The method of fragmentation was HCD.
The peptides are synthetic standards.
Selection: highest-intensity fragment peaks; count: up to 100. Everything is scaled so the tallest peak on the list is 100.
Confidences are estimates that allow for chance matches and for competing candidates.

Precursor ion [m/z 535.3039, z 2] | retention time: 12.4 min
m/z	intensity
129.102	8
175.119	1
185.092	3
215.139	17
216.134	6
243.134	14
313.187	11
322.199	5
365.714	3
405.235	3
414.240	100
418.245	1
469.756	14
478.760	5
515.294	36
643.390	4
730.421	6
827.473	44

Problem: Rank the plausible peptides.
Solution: IEPSKPAATR (99%)

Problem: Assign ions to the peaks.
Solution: {"175.119": "y(1)", "185.092": "PS internal", "215.139": "a(2)", "216.134": "SK internal", "243.134": "b(2)", "313.187": "PSK internal", "322.199": "y(6) 2+", "365.714": "y(7) 2+", "405.235": "y(8)-H2O 2+", "414.240": "y(8) 2+", "418.245": "y(4)", "469.756": "y(9)-H2O 2+", "478.760": "y(9) 2+", "515.294": "y(5)", "643.390": "y(6)", "730.421": "y(7)", "827.473": "y(8)"}